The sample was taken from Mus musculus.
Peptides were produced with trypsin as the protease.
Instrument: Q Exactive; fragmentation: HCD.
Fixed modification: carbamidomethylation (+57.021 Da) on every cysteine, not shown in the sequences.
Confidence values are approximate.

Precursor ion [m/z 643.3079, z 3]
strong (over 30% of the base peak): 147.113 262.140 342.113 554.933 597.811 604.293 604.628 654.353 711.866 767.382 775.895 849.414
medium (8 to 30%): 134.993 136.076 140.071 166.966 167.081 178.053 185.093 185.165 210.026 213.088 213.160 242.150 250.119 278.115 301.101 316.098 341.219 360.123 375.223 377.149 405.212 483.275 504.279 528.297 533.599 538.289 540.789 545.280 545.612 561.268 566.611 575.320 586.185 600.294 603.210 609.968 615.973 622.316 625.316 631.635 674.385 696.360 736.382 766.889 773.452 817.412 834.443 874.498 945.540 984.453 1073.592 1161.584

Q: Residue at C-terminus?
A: K, lysine.

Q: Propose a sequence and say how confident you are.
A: ETM(+15.99)QDLNDRLASYLDK
Confidence: very high, 99%

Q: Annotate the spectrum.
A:
147.113: y1
262.140: y2
375.223: y3
538.289: y4
625.316: y5
696.360: y6
483.275: y8^2+
540.789: y9^2+
597.811: y10^2+
654.353: y11^2+
711.866: y12^2+
775.895: y13^2+
849.414: y14^2+
566.611: y14^3+
600.294: y15^3+
766.889: y13-18^2+
767.382: y13-17^2+
817.412: y14-64^2+
213.088: b2-18
360.123: b3-18
603.210: b5-18
377.149: TM(+15.99)Q internal
136.076: immonium Y